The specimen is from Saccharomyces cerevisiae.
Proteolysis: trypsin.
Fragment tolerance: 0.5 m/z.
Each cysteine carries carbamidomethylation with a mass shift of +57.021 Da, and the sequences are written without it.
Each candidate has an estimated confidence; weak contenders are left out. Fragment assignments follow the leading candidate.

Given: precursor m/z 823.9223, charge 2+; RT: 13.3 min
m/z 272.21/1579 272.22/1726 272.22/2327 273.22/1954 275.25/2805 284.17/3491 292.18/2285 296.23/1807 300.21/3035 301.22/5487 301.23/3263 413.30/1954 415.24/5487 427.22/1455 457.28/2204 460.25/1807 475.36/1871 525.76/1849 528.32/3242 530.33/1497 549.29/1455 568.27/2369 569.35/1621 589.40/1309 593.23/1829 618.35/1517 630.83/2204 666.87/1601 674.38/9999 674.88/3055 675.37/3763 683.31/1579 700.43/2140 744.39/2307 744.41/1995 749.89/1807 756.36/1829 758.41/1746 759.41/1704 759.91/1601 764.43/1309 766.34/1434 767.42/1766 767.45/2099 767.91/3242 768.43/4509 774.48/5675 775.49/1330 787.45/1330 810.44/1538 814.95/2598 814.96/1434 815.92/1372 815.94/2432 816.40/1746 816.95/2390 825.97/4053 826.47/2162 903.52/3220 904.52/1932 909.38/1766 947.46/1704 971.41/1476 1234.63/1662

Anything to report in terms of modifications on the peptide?
None.

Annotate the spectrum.
275.25 is y2; 475.36 is y4; 589.40 is y5; 774.48 is y7; 903.52 is y8; 1234.63 is y11; 674.38 is y12^2; 767.45 is y13^2; 300.21 is b2; 413.30 is b3; 528.32 is b4; 744.39 is b6; 700.43 is y6-17; 272.22 is a2; 814.95 is prec-18^2; 775.49 is y7 iso1; 904.52 is y8 iso1

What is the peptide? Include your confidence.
{"IWLDSEEGQNSIKK": "secure, 99%"}

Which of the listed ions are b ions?
b2, b3, b4 and b6.

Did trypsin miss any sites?
1: after K13.